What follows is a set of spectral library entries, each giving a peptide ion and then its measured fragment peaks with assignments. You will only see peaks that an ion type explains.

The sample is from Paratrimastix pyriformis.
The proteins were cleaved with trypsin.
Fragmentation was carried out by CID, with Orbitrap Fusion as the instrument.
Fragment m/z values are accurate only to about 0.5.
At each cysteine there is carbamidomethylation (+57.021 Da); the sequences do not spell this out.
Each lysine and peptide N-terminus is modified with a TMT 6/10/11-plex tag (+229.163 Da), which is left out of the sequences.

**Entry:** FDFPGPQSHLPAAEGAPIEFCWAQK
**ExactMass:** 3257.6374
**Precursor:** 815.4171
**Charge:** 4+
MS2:
	376.3=43% = y1
	487.3=17% = y2-NH3
	504.3=68% = y2
	505.3=15% = y2 isotope
	535.0=11% = y6++
	558.4=13% = y3-NH3
	575.4=78% = y3
	576.3=20% = y3 isotope
	678.3=21% = b10++
	704.5=35% = y9++
	761.4=34% = y4
	798.1=31% = b13++
	862.7=40% = b14++
	891.1=20% = b15++
	921.5=25% = y5
	926.3=100% = b16++
	1031.5=21% = b18++
	1068.6=12% = y6
	1096.1=27% = b19++
Confidence: 99%

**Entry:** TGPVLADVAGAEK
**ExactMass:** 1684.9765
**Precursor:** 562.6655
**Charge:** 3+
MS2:
	376.3=35% = y1
	377.4=8% = y1 isotope
	384.9=5% = b6++
	442.3=7% = b7++
	491.8=45% = b8++
	505.3=39% = y2
	506.3=9% = y2 isotope
	518.4=6% = b9-H2O++
	527.3=100% = b9++
	551.8=5% = y9++
	555.6=13% = b10++
	576.3=13% = y3
	591.4=59% = b11++
	633.3=35% = y4
	634.4=6% = y4 isotope
	655.9=28% = b12++
	704.5=12% = y5
	883.6=7% = b7
Confidence: 99%

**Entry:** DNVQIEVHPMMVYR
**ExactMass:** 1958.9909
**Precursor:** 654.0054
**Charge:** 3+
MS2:
	400.3=14% = b5++
	464.9=11% = b6++
	467.5=17% = y7++
	514.4=3% = b7++
	517.0=10% = y8++
	558.3=8% = b3
	581.4=3% = y9++
	582.7=26% = b8++
	622.4=3% = b9-H2O++
	637.9=3% = y10++
	648.2=3% = parent-H2O+++
	686.3=26% = b4
	687.5=11% = b4 isotope
	699.3=4% = y5
	796.4=100% = y6
	797.5=65% = y6 isotope
	799.3=10% = b5 or y13-H2O++
	812.3=8% = b12++
	928.5=30% = b6
	929.7=20% = b6 isotope
	933.5=18% = y7
	1027.6=36% = b7
	1028.6=22% = b7 isotope
	1032.6=5% = y8
Confidence: 99%